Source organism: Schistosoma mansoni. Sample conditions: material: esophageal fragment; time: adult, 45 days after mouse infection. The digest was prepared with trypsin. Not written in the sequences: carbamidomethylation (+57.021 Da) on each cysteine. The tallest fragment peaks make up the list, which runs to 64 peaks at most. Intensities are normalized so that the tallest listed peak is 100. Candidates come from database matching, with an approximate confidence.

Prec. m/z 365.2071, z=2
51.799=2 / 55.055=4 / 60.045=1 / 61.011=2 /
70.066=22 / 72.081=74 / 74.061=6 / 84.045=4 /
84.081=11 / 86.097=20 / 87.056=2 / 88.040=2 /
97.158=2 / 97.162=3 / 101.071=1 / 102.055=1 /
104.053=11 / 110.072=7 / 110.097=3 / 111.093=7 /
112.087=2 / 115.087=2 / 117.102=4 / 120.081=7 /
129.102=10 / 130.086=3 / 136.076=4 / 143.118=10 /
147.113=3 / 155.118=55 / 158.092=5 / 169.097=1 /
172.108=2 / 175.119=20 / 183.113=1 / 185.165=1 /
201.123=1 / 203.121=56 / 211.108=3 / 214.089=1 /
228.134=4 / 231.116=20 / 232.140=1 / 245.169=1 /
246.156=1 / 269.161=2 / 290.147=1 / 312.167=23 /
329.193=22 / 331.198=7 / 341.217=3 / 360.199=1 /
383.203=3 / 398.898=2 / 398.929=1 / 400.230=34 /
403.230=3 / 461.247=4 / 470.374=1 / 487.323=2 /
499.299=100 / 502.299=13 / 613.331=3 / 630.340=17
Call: VMVAPGR, 99%
Elemental formula: C31H56N10O8S | Intensity explained: 63% | Bonds covered: 6 of 6 | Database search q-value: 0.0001 | Measured neutral mass: 728.400 Da | Order not fixed by the main ion series: none
Explained peaks: 70.066 -> immonium P, 72.081 -> immonium V, 104.053 -> immonium M, 112.087 -> immonium R-NH3, 158.092 -> y1-NH3, 169.097 -> int(AP), 175.119 -> y1, 203.121 -> a2, 231.116 -> b2, 232.140 -> y2, 312.167 -> y3-NH3, 329.193 -> y3, 400.230 -> y4, 499.299 -> y5, 630.340 -> y6